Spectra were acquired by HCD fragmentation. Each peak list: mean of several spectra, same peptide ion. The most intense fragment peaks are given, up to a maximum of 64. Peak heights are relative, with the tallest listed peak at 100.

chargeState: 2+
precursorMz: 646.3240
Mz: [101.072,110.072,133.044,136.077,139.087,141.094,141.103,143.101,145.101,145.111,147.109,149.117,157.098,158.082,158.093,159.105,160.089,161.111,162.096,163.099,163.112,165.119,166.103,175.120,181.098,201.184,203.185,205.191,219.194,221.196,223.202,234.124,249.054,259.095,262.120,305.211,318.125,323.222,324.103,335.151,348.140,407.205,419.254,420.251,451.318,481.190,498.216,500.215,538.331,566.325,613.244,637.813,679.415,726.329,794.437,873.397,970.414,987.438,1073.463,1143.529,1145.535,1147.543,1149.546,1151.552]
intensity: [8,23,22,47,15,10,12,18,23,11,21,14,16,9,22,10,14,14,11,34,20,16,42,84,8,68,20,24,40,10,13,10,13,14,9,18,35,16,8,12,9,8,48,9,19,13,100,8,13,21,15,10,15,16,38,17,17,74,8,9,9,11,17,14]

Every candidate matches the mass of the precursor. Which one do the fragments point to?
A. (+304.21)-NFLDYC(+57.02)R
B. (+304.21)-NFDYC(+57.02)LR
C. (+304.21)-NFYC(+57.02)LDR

It is A, (+304.21)-NFLDYC(+57.02)R.

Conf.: very high, 99%
Peaks accounted for: 133.044 (Imm-C(cam)) | 136.077 (Imm-Y) | 158.093 (y1-NH3) | 175.120 (y1) | 305.211 (cleaved tag) | 318.125 (y2-NH3) | 335.151 (y2) | 419.254 (b1) | 420.251 (b1 iso1) | 481.190 (y3-NH3) | 498.216 (y3) | 538.331 (a2) | 566.325 (b2) | 613.244 (y4) | 637.813 (precursor-NH3^2+) | 679.415 (b3) | 726.329 (y5) | 794.437 (b4) | 873.397 (y6)